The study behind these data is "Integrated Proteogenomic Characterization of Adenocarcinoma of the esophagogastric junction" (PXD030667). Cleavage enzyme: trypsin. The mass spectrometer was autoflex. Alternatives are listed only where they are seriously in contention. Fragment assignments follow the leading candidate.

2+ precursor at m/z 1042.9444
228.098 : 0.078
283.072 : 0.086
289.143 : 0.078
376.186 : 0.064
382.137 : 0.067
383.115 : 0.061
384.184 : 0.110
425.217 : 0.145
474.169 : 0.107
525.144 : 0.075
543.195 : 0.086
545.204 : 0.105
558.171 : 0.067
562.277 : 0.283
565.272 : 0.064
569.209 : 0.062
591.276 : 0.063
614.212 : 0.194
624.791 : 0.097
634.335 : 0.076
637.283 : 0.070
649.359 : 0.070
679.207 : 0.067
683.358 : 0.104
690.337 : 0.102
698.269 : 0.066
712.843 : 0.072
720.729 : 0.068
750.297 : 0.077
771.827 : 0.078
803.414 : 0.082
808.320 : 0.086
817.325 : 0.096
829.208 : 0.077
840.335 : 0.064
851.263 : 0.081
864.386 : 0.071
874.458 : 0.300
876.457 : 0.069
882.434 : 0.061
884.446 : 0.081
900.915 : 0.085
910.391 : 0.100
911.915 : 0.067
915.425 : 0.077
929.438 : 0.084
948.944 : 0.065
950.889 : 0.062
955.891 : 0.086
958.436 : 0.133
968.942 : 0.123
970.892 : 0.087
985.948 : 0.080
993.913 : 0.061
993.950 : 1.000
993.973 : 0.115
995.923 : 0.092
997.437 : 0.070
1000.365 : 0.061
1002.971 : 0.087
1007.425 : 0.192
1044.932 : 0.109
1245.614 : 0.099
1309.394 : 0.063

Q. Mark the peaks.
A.
y3+	425.217
y4+	562.277
y5+	690.337
y6+	803.414
y7+	874.458
y10+	1245.614
y16++	1007.425
b5+	545.204
y16-H3PO4++	958.436
b6-H3PO4+	614.212
b9-H3PO4+	1000.365
parent-H3PO4++	993.950

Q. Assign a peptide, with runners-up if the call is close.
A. {"APC[Carbamidomethyl]SES[Phospho]QEELALQHFMK": 0.90, "APC[Carbamidomethyl]S[Phospho]ESQEELALQHFMK": 0.05}
The peaks do not settle the modification site.

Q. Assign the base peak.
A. m/z 993.950 is labelled parent-H3PO4++, which refers to the whole peptide after loss of phosphoric acid.

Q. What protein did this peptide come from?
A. TNF receptor-associated factor 1 (TRAF1, Q13077), residues 167 to 183.